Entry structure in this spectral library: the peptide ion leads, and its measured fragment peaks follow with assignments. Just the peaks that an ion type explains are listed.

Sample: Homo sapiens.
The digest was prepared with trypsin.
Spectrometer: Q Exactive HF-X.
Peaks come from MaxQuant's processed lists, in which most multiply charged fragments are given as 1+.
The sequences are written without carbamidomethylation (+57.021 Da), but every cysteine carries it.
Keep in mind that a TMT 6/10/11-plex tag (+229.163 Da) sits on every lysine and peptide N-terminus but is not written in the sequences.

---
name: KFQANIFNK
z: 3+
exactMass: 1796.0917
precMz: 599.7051
mz: [120.081, 230.171, 376.277, 473.293, 490.320, 559.435, 587.430, 637.389, 706.503, 734.497, 750.476, 834.562, 862.557, 864.517, 933.594, 1019.642, 1030.613, 1047.638, 1160.722]
intensity: [14, 89, 22, 3, 26, 15, 18, 35, 15, 13, 10, 35, 47, 3, 24, 25, 3, 100, 17]
label: ["imm F", "cleaved tag", "y1+", "y2-NH3+", "y2+", "a1+", "b1+", "y3+", "a2+", "b2+", "y4+", "a3+", "b3+", "y5+", "b4+", "a5+", "b5-NH3+", "b5+", "b6+"]
Assignment confidence: 0.99

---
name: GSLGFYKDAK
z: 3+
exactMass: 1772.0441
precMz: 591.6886
mz: [120.081, 136.076, 230.171, 259.198, 287.193, 346.230, 374.224, 376.277, 447.314, 459.314, 487.309, 544.330, 562.342, 663.404, 691.399, 1082.664, 1229.734]
intensity: [10, 7, 100, 3, 7, 5, 11, 25, 36, 6, 8, 11, 10, 3, 4, 5, 4]
label: ["imm F", "imm Y", "cleaved tag", "a1+", "b1+", "a2+", "b2+", "y1+", "y2+", "a3+", "b3+", "b4+", "y3+", "a5+", "b5+", "y5+", "y6+"]
Assignment confidence: 0.99